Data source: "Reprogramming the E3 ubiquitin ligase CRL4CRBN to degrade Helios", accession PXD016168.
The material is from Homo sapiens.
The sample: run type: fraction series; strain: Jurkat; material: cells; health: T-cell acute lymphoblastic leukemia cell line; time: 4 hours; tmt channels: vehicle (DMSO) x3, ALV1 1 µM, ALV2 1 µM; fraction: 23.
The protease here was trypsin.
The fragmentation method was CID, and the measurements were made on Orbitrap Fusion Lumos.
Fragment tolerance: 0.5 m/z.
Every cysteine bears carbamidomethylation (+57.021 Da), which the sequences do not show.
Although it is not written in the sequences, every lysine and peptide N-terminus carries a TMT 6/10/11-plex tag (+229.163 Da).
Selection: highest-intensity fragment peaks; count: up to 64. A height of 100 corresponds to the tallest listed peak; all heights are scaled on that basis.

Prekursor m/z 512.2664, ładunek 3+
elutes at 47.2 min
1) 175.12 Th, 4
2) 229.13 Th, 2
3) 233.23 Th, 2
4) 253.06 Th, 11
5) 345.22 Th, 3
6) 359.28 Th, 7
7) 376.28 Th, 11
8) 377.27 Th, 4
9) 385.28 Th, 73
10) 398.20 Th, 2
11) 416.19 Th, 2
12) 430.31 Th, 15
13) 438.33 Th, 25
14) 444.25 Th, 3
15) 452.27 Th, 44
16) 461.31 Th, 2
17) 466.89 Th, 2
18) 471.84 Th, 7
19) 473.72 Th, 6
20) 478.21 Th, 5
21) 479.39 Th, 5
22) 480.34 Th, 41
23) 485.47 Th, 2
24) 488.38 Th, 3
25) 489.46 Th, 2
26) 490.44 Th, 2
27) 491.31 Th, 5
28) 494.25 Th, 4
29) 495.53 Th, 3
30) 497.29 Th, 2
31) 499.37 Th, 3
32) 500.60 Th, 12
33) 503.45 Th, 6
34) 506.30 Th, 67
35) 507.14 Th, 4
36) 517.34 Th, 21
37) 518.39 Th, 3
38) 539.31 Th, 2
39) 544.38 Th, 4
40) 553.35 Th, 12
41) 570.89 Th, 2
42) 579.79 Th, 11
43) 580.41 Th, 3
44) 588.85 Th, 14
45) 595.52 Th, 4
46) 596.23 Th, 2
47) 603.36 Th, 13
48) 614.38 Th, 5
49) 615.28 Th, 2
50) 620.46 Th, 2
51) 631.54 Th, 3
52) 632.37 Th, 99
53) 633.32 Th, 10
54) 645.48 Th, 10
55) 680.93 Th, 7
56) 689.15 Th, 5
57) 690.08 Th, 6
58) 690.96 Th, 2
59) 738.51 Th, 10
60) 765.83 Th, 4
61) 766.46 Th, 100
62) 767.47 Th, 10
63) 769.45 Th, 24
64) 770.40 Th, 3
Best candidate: FEPYHDSALAR [firm, 99%]
Precursor error: -0.3 ppm
Intensity explained: 66%
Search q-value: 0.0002
Neutral mass: 1533.777 Da
Residues the ladder does not order: F1-P3
Explained peaks:
- 175.12: y1
- 359.28: y3
- 430.31: y4
- 517.34: y5
- 632.37: y6
- 769.45: y7
- 385.28: y7++
- 466.89: y8++
- 603.36: b3
- 766.46: b4
- 452.27: b5++
- 553.35: b7++
- 588.85: b8++
- 645.48: b9++
- 680.93: b10++
- 499.37: y5-H2O
- 614.38: y6-H2O
- 376.28: y7-H2O++
- 738.51: a4
- 579.79: y10++ or b8-H2O++
- 518.39: y5 13C
- 615.28: y6-H2O 13C
- 633.32: y6 13C
- 767.47: b4 13C
- 770.40: y7 13C